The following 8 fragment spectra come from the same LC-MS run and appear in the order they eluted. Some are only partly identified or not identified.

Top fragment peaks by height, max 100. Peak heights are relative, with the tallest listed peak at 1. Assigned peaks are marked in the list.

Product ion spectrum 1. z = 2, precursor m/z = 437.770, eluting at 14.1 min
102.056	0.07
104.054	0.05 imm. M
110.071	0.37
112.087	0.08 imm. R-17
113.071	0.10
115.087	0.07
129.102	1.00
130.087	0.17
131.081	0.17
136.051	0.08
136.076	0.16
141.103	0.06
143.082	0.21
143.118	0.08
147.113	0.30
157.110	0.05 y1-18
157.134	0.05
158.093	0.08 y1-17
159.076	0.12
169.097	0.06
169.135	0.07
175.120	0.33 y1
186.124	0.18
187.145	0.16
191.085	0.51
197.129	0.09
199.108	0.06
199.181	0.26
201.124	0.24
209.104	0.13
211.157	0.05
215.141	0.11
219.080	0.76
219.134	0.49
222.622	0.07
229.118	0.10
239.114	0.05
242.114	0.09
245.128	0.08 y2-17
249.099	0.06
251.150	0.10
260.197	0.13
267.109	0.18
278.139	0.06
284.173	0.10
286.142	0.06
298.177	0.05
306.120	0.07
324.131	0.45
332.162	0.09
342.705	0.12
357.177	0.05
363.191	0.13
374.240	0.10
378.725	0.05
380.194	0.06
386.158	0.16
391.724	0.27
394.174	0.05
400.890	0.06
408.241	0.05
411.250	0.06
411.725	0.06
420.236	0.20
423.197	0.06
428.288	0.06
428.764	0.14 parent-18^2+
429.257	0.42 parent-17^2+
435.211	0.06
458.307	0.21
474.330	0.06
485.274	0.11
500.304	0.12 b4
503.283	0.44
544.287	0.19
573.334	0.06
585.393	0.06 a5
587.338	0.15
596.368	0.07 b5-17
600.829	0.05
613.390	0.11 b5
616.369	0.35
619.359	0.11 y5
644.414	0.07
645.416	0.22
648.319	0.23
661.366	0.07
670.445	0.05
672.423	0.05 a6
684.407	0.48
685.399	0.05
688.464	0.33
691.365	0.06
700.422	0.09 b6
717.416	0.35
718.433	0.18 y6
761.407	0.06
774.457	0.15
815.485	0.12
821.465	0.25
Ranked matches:
* RVLMISR (75%)

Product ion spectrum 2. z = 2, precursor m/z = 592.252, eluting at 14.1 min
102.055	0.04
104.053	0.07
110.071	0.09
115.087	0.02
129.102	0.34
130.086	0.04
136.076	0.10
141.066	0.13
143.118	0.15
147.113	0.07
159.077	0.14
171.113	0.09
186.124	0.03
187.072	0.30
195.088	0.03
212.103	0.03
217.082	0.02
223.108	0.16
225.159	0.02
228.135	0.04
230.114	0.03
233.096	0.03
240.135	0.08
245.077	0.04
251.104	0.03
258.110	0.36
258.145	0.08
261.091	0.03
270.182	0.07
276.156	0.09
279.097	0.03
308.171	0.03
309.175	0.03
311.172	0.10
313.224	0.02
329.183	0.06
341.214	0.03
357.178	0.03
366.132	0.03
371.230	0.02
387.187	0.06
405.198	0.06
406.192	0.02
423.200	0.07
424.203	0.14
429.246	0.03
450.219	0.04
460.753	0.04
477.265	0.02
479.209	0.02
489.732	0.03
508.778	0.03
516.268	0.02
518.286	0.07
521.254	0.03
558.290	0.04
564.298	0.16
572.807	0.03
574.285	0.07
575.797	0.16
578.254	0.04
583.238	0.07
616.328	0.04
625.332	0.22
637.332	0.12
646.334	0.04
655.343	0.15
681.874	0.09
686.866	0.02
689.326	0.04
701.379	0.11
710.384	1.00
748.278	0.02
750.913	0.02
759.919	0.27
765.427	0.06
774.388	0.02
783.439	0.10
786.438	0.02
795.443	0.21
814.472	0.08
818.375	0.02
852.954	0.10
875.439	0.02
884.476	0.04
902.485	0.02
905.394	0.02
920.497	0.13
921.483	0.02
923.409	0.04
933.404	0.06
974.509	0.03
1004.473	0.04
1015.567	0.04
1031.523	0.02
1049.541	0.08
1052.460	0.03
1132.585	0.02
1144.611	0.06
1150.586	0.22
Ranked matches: no confident match
Several fragments fit a peptide of similar m/z: ADAVGLVTEHKHLEEK [z=3] - 147.113 is y1; 187.072 is b2; 258.110 is b3; 276.156 is y2; 357.178 is b4; 405.198 is y3; 518.286 is y4; 655.343 is y5; 783.439 is y6; 920.497 is y7; 1049.541 is y8; 1150.586 is y9

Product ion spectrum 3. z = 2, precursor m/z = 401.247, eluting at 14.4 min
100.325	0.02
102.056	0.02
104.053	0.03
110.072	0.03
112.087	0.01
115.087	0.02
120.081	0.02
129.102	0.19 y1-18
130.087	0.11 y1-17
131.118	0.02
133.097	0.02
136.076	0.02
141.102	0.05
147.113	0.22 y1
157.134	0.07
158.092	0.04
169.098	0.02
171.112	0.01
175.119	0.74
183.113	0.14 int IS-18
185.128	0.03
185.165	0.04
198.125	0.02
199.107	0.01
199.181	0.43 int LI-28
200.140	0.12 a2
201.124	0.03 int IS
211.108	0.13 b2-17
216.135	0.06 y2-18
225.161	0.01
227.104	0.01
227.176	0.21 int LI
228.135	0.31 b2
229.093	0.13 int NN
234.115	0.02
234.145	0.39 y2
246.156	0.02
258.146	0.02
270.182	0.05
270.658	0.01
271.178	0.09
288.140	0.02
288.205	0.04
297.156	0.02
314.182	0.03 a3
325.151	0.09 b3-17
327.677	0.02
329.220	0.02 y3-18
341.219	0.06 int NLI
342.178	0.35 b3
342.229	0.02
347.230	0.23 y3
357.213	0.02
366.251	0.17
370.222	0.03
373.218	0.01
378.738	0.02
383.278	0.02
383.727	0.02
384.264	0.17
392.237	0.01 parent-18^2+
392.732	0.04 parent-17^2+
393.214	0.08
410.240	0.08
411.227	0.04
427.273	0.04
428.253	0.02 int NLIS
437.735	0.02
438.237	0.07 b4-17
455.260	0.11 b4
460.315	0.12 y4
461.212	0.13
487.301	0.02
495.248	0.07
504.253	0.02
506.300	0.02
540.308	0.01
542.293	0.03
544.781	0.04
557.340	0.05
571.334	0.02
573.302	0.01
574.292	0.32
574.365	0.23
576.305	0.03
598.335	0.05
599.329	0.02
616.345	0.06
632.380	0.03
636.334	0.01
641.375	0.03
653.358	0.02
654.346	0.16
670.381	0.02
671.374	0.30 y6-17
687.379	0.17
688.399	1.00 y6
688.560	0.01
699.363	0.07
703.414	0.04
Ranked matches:
* LNNLISK (95%)

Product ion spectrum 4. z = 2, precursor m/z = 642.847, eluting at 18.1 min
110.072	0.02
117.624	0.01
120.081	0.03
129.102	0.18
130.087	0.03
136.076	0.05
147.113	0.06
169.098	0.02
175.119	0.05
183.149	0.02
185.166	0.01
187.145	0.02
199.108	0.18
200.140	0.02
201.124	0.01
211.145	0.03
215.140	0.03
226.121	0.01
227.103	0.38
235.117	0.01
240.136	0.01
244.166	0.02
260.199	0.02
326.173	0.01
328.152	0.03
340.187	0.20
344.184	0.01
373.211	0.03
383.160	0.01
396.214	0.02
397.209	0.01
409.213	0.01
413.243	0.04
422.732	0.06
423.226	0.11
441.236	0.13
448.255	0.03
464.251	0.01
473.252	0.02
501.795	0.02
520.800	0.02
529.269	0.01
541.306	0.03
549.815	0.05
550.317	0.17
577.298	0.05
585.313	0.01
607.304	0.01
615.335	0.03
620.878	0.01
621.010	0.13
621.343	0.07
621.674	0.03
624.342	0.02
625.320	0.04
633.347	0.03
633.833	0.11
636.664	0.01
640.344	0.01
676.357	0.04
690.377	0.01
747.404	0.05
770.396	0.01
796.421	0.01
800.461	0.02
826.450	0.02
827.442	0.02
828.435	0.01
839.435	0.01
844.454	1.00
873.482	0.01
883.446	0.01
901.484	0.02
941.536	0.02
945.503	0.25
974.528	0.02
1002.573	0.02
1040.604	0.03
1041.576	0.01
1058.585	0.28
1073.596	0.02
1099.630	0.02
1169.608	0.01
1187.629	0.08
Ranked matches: unassigned

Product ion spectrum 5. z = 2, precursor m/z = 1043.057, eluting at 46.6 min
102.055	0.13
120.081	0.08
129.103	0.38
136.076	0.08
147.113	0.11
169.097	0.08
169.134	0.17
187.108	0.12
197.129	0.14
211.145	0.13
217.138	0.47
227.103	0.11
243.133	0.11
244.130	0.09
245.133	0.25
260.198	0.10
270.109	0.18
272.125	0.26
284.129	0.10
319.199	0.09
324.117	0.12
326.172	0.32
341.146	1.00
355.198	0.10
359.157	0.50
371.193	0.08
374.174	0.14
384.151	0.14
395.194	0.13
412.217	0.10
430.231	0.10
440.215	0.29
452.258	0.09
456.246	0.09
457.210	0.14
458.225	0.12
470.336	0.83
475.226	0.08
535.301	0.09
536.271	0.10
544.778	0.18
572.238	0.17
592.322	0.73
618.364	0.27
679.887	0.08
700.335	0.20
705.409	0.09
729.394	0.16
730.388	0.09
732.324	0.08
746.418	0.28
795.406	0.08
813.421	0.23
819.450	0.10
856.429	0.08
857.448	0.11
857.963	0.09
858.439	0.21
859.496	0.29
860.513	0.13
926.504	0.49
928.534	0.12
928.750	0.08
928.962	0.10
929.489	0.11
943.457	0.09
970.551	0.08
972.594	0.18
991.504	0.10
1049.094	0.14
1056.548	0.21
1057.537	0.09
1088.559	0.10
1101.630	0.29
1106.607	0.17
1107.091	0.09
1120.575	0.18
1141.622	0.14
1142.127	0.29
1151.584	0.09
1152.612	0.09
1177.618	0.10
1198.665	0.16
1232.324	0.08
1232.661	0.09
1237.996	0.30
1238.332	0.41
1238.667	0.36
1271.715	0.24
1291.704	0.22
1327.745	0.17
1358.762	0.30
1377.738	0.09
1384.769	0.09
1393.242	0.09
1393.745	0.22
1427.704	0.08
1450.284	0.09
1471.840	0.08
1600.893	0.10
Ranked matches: no confident match

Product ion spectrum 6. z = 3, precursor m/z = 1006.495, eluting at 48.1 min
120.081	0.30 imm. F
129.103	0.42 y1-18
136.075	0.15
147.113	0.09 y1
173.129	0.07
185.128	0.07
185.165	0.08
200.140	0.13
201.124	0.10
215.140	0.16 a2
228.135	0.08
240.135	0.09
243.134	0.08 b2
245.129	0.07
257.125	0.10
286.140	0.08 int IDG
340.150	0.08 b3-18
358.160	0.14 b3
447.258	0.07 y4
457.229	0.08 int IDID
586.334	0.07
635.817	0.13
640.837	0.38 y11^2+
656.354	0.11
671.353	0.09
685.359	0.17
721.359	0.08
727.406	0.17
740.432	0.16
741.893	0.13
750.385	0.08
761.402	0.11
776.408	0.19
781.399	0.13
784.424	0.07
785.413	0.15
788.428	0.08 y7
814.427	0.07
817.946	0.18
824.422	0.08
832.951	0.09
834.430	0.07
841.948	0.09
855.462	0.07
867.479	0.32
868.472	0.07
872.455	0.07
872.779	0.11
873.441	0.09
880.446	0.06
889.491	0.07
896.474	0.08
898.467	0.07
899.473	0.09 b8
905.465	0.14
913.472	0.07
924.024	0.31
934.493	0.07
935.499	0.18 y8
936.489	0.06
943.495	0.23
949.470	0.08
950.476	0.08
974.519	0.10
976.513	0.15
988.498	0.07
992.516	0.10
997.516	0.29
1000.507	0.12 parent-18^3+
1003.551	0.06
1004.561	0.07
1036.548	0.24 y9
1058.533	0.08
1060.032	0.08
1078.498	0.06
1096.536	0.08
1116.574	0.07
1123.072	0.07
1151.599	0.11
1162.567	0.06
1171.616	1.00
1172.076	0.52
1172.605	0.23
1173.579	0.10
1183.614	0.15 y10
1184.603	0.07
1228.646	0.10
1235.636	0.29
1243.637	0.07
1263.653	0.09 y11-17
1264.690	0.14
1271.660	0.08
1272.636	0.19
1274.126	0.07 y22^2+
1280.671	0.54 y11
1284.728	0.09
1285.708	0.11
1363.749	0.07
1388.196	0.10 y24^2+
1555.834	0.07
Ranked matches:
* EIDIDSIIKMDTDTFPFTFNNIDGKK (90%)

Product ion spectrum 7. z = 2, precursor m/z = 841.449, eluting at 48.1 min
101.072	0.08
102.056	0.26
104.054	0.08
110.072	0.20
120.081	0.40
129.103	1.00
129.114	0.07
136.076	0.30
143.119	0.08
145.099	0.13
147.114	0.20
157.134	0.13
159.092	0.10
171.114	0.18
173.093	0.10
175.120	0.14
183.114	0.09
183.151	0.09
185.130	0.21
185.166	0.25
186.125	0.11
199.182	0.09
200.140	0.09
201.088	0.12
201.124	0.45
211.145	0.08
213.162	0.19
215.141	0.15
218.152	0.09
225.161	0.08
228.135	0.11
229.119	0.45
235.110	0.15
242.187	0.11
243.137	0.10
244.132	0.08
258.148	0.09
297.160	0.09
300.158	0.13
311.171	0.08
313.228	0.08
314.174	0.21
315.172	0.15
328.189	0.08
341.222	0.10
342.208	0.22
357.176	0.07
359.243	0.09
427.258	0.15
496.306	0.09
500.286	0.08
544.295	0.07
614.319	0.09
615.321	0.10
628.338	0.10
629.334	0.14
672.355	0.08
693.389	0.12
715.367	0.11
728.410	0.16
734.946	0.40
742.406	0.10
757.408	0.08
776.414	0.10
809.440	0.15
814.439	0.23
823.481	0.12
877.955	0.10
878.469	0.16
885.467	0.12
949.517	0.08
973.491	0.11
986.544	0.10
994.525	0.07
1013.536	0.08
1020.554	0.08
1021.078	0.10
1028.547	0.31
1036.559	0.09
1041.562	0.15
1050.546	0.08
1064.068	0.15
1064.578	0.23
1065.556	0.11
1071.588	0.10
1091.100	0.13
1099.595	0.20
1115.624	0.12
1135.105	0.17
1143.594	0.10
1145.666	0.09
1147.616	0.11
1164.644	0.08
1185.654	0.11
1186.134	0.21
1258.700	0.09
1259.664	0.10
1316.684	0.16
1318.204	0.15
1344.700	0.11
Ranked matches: unknown

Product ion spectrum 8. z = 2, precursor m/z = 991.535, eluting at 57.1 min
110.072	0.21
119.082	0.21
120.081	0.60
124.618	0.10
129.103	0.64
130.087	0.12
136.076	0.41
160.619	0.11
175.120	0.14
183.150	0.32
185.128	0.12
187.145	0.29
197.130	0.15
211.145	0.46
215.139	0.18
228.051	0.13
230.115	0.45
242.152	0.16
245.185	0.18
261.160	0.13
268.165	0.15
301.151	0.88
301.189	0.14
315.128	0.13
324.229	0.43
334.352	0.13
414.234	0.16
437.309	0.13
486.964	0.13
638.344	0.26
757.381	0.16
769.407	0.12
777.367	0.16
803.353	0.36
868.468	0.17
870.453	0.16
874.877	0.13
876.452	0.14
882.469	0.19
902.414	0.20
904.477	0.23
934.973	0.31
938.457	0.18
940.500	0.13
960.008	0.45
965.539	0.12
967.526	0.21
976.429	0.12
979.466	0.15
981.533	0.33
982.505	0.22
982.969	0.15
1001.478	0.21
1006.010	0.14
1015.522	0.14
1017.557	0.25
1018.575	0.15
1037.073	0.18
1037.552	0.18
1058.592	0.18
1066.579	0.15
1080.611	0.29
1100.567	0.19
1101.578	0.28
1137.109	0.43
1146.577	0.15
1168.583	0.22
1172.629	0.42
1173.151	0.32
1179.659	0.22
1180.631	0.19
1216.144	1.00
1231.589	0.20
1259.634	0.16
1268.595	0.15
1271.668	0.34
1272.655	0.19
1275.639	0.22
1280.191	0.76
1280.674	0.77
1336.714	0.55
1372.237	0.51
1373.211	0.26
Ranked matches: unidentified

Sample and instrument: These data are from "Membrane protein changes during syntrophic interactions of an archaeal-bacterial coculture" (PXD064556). The study covers Nitratidesulfovibrio vulgaris str. Hildenborough and Methanococcus maripaludis S2. The sample: treatment: monoculture; material: whole cells; medium: CCMA medium, anaerobic, 37 °C; time: stationary phase. Protease: trypsin. Measured on Orbitrap Exploris 480 (HCD).